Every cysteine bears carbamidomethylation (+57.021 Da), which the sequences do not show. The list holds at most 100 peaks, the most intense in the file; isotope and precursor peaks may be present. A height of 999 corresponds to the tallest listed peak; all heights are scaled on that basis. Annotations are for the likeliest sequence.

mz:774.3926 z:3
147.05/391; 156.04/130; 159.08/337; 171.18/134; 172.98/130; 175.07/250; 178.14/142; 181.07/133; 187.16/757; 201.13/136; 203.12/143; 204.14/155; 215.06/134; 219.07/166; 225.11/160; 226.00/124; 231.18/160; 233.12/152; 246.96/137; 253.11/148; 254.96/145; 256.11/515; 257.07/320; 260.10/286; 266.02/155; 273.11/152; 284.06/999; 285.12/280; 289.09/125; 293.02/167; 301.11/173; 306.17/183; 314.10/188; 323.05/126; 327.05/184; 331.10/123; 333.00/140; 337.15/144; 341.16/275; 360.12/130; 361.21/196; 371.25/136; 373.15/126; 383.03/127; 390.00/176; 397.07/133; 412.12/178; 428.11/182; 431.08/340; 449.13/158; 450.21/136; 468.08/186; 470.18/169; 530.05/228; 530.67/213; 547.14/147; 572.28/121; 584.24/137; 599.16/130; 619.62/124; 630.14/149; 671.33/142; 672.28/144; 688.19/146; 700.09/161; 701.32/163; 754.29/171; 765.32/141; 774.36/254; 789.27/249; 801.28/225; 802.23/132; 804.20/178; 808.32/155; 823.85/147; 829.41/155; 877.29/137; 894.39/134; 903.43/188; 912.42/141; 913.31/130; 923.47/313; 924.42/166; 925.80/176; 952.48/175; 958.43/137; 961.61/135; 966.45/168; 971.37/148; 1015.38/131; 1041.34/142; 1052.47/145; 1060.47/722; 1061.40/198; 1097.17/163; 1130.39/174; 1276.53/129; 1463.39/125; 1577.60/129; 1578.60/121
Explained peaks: {"147.05": "y1 +K", "260.10": "y2 +I", "361.21": "y3 +T", "181.07": "y3^2", "547.14": "y4 +W", "331.10": "y5^2 +N", "808.32": "y6 +F", "923.47": "y7 +D", "1060.47": "y8 +H", "789.27": "y13^2", "912.42": "y15^2 +FV", "215.06": "b2 +TI", "700.09": "b12^2", "187.16": "a2", "284.06": "a3", "470.18": "a4", "159.08": "immonium W", "924.42": "y7 iso1", "1061.40": "y8 iso1"}
Sequence: TIPWFVSDTTIHDFNWTIK [near certain]
PTMs: none
Share of listed intensity explained: 30%
Cleavages seen: 11 of 18
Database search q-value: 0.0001
Residues whose order the peaks leave open: T1-I2, P3-W4, F5-V6, S7-I11

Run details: Protease: trypsin. Precursor fragmentation: HCD. Expect fragment mass errors of up to 0.5 m/z.